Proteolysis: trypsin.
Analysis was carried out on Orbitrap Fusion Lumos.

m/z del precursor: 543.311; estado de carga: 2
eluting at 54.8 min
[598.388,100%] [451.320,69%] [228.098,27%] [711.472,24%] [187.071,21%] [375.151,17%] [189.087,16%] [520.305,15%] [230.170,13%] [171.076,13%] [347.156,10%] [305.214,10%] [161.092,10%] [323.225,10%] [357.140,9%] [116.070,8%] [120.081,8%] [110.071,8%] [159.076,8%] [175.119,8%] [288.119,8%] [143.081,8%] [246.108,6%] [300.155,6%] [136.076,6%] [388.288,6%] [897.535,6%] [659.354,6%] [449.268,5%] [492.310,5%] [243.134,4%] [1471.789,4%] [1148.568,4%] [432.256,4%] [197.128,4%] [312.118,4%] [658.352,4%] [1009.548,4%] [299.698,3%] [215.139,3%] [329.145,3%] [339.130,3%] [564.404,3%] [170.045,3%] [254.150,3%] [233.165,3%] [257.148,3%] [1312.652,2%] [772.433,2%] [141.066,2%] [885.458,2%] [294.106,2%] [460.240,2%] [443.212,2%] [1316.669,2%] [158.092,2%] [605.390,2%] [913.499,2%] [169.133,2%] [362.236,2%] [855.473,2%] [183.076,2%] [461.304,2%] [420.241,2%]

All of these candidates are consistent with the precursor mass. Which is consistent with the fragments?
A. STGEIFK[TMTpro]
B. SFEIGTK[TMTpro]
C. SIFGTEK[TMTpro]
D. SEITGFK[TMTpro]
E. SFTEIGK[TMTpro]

Candidate A, STGEIFK[TMTpro].

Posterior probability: 95%
Marked peaks: 120.081 (immonium F); 141.066 (int. TG-H2O); 159.076 (int. TG); 161.092 (a2); 171.076 (b2-H2O); 187.071 (int. GE); 189.087 (b2); 215.139 (int. EI-CO); 228.098 (b3-H2O); 243.134 (int. EI); 246.108 (b3); 288.119 (int. TGE); 300.155 (int. GEI); 305.214 (cleaved tag); 347.156 (a4); 357.140 (b4-H2O); 375.151 (b4); 449.268 (y5++); 451.320 (y1); 598.388 (y2); 711.472 (y3); 897.535 (y5)